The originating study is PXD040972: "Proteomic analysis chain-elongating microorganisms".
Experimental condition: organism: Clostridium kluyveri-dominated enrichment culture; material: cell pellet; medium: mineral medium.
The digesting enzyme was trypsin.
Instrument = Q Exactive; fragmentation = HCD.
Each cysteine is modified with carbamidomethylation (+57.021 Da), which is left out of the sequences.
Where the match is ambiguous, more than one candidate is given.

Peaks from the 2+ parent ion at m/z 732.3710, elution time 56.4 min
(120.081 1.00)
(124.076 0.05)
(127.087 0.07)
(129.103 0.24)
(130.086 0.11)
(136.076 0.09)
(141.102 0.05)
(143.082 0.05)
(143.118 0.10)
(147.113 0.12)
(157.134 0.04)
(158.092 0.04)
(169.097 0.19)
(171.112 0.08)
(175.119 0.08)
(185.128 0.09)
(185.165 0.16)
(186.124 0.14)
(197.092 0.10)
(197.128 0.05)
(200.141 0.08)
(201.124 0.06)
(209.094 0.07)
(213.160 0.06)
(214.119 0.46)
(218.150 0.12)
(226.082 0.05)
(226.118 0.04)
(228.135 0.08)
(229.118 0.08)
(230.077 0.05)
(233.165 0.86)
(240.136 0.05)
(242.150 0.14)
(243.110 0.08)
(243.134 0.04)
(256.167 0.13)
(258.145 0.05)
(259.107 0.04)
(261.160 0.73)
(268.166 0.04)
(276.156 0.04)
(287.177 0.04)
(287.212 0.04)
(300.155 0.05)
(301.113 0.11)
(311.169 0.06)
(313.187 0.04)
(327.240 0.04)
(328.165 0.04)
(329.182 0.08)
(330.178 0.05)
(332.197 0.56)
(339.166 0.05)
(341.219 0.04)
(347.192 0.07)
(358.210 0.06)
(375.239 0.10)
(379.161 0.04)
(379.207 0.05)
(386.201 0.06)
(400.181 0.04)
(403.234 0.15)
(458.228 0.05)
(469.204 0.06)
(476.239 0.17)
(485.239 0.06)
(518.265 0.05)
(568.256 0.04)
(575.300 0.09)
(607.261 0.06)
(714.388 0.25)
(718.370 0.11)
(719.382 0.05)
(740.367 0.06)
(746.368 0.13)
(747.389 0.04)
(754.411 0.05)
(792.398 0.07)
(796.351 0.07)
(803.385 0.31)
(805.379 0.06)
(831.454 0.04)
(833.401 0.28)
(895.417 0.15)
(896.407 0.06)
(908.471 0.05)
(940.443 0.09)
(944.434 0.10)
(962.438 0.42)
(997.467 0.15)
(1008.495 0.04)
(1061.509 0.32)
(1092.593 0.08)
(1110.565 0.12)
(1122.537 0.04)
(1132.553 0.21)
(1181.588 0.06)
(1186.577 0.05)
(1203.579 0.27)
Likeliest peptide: FLAAVESGNVEEAK, probability 99%
Formula: C64H102N16O23
Precursor mass error: -2.0 ppm
Intensity explained: 64%
Bonds covered: 11 of 13
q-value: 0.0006
Order taken from the database: F1-L2, G8-N9
Peak assignments: Imm-F 120.081; y1-H2O 129.103; y1-NH3 130.086; internal AA 143.082; internal AV-CO 143.118; y1 147.113; internal LA-CO 157.134; internal AV 171.112; internal LA 185.128; internal NV-CO 186.124; y2-H2O 200.141; y2-NH3 201.124; internal NV 214.119; y2 218.150; internal VE 229.118; a2 233.165; internal AAV 242.150; internal LAA 256.167; b2 261.160; internal AVE 300.155; y3-H2O 329.182; b3 332.197; y3 347.192; a4 375.239; internal GNVE 400.181; b4 403.234; y4-H2O 458.228; y4 476.239; y5 575.300; b7 718.370; y7 746.368; y8 833.401; y9-H2O 944.434; y9 962.438; y10 1061.509; y11 1132.553; y12 1203.579